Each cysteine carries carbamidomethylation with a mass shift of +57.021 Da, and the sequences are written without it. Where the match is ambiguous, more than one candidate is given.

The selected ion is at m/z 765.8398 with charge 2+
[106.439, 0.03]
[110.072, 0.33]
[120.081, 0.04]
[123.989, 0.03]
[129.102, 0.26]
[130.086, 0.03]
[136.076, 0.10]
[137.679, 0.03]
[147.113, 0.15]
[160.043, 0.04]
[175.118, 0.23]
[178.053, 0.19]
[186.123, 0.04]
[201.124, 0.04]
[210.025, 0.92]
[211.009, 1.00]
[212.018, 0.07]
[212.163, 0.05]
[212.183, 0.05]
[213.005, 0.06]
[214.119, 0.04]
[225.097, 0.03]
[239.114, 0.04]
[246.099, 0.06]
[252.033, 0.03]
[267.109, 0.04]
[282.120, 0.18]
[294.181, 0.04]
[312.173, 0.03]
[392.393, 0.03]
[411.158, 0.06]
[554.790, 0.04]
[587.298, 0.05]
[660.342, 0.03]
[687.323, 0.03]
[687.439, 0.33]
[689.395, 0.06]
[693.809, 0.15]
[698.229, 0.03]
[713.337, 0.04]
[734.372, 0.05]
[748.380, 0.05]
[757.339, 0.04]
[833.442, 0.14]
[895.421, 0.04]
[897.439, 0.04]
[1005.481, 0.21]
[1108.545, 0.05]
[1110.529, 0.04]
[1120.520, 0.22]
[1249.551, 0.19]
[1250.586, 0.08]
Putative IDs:
1. GSHEN[Deamidated]GDVFFQHR (near certain, 99%)
PTMs: deamidation on N5
Chemical formula: C66H91N21O22
Theoretical neutral mass: 1529.6648 Da
Share of listed intensity explained: 32%
Bond coverage: 9 of 12
Observed mass: 1529.665 Da
Order not shown by the fragments: G1-S2, G6-D7, F10-Q11
Peak assignments: imm(H) (110.072); imm(F) (120.081); y1 (175.118); b3 (282.120); y2 (312.173); b4 (411.158); y4 (587.298); y11^2 (693.809); b7 (698.229); y5 (734.372); precursor-NH3^2 (757.339); y6 (833.442); y8 (1005.481); y9 (1120.520); y10 (1249.551)

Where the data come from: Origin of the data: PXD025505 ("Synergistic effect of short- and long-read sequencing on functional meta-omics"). Recorded for this sample: organism: human gut metagenome; material: feces; clinical group: healthy; extract: protein fraction from sequential DNA/RNA/protein extraction, in-gel tryptic digest. Digestion protease: trypsin. The instrument was Q Exactive HF.